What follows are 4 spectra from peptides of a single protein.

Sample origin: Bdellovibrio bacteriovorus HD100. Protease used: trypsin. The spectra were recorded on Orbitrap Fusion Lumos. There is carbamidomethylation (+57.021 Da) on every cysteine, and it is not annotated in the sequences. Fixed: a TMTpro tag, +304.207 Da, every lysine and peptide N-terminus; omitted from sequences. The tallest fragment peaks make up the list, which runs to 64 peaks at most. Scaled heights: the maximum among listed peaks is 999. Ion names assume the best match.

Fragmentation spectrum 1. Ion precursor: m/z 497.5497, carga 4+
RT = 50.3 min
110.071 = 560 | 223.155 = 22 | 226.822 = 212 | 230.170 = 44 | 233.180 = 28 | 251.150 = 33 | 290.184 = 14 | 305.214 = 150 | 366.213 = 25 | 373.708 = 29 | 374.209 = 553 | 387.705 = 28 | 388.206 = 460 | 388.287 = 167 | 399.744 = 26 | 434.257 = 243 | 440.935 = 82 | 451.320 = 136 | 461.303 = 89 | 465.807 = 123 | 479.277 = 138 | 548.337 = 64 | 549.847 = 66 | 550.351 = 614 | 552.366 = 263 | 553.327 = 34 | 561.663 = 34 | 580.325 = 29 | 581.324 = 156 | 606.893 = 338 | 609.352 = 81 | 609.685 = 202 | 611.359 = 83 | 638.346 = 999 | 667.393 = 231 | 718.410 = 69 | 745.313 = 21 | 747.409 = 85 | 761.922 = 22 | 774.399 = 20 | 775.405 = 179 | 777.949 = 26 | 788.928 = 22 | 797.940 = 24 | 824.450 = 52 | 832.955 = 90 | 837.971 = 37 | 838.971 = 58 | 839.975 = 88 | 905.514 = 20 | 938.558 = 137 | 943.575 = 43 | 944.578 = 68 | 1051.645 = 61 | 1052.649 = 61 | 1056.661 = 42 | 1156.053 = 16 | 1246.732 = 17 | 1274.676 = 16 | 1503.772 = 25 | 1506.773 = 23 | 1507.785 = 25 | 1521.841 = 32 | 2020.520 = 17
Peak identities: 451.320: y1, 552.366: y2, 667.393: y3, 550.351: y4++, 606.893: y5++, 434.257: b1, 581.324: b2, 638.346: b3, 775.405: b4, 388.206: b4++, 440.935: b6+++, 718.410: b7++, 479.277: b7+++, 553.327: a2, 747.409: a4, 223.155: internal-HI-CO, 251.150: internal-HI, 548.337: internal-KD, 110.071: imm. H, 305.214: whole tag
Peptide: EFGHIKDTK (99%)

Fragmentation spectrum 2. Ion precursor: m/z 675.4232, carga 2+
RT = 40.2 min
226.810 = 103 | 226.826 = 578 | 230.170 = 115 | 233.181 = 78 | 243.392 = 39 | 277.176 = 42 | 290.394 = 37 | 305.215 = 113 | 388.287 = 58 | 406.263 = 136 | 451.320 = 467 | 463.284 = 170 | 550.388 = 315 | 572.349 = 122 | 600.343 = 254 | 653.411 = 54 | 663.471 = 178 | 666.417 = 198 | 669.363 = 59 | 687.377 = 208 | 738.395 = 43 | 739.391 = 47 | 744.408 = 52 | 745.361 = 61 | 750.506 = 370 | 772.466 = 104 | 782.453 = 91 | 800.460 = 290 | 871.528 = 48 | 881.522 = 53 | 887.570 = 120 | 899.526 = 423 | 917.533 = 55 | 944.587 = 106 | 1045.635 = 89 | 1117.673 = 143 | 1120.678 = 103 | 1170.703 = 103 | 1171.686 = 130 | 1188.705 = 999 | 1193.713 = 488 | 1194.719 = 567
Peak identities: 451.320: y1, 550.388: y2, 663.471: y3, 750.506: y4, 887.570: y5, 944.587: y6, 406.263: b1, 463.284: b2, 600.343: b3, 687.377: b4, 800.460: b5, 899.526: b6, 669.363: b4-H2O, 782.453: b5-H2O, 881.522: b6-H2O, 572.349: a3, 772.466: a5, 871.528: a6, 666.417: parent-H2O++, 305.215: whole tag
Peptide: TGHSLVK (99%)

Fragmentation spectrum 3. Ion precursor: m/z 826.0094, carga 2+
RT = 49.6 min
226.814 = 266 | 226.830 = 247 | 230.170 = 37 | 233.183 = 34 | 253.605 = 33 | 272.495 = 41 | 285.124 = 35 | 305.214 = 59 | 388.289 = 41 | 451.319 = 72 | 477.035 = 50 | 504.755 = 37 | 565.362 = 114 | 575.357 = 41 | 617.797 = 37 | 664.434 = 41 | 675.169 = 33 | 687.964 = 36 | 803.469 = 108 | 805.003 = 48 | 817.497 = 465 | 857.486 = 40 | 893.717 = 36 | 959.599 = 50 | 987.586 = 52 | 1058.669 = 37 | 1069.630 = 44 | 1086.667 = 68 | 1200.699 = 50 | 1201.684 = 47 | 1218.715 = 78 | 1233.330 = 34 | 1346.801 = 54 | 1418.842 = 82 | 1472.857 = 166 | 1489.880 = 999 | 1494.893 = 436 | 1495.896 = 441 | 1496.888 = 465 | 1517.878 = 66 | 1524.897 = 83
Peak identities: 451.319: y1, 565.362: y2, 664.434: y3, 575.357: b2, 803.469: b4, 987.586: b6, 1086.667: b7, 1200.699: b8, 857.486: b5-NH3, 1069.630: b7-NH3, 959.599: a6, 1058.669: a7, 817.497: parent-NH3++, 305.214: whole tag
Peptide: NRVEAIVNK (99%)

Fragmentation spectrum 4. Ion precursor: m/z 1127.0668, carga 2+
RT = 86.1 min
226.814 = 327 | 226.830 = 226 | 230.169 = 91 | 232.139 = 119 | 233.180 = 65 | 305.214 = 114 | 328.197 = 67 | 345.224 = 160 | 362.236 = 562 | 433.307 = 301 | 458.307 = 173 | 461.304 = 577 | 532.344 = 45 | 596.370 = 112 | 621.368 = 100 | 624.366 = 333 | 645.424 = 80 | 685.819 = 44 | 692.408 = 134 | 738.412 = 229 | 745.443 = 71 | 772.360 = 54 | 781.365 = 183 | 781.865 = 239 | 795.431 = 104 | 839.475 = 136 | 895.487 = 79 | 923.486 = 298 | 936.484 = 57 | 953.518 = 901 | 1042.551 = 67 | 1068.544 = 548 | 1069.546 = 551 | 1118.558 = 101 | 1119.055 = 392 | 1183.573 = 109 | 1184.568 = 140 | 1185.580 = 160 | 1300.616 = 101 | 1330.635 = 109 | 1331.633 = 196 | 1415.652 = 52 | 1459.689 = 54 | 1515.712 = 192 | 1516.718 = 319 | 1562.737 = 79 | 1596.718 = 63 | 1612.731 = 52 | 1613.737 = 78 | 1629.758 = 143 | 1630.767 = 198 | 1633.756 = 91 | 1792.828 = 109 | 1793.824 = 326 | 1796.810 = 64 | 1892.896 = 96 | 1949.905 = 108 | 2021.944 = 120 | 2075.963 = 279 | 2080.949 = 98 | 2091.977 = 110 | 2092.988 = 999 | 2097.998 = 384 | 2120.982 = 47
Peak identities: 232.139: y2, 345.224: y3, 458.307: y4, 621.368: y5, 692.408: y6, 839.475: y7, 953.518: y8, 1068.544: y9, 1183.573: y10, 1330.635: y11, 1515.712: y13, 1629.758: y14, 1792.828: y15, 362.236: b1, 461.304: b2, 624.366: b3, 738.412: b4, 795.431: b5, 923.486: b6, 1185.580: b8, 1300.616: b9, 328.197: y3-NH3, 936.484: y8-NH3, 1612.731: y14-NH3, 433.307: a2, 596.370: a3, 895.487: a6, 1118.558: parent-NH3++, 305.214: whole tag, 1069.546: y9 isotope, 1184.568: y10 isotope, 1516.718: y13 isotope, 1613.737: y14-NH3 isotope, 1630.767: y14 isotope
Peptide: GVYNGQFDDNFAYLLGR (99%)

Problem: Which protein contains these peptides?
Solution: Pmm protein (pmm, Q6MRQ8).

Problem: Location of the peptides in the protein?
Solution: GVYNGQFDDNFAYLLGR (14-30), EFGHIKDTK (162-170), TGHSLVK (302-308), NRVEAIVNK (445-453).

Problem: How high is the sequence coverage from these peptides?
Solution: 42 out of 455 residues (9%).